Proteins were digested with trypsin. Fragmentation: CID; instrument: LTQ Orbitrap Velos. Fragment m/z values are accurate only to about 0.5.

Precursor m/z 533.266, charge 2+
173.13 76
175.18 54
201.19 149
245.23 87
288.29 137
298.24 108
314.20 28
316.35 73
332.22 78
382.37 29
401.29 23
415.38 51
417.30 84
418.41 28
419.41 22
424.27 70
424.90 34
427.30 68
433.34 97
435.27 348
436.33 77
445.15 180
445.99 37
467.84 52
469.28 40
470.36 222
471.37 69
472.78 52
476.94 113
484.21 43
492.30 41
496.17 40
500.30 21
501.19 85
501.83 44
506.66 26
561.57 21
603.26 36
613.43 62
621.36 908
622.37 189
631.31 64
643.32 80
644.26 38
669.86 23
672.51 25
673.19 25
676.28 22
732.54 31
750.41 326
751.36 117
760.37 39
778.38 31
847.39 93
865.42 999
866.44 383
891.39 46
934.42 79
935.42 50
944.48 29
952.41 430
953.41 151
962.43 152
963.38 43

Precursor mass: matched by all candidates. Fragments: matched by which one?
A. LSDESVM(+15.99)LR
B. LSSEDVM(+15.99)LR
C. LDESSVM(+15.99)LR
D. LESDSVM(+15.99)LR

Option A: LSDESVM(+15.99)LR. Series b and y, matched ions: 15 for A, 12 for B, 11 for C and 10 for D.

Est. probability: 99%
Annotated peaks: y7 = 865.42 | y5 = 621.36 | y8 = 952.41 | y7 iso1 = 866.44 | y3 = 435.27 | y6 = 750.41 | y5 iso1 = 622.37 | b4 = 445.15 | y8 iso1 = 953.41 | b2 = 201.19 | y2 = 288.29 | y6 iso1 = 751.36 | y8^2+ = 476.94 | b3-18 = 298.24 | y7^2+ = 433.34 | y7-18 = 847.39 | y3-18 or a4 = 417.30 | y8-18 = 934.42 | y3 iso1 = 436.33 | a2 = 173.13 | b6 = 631.31 | y1 = 175.18 | b8 = 891.39 | b7-18 = 760.37 | b4 iso1 = 445.99 | b7 = 778.38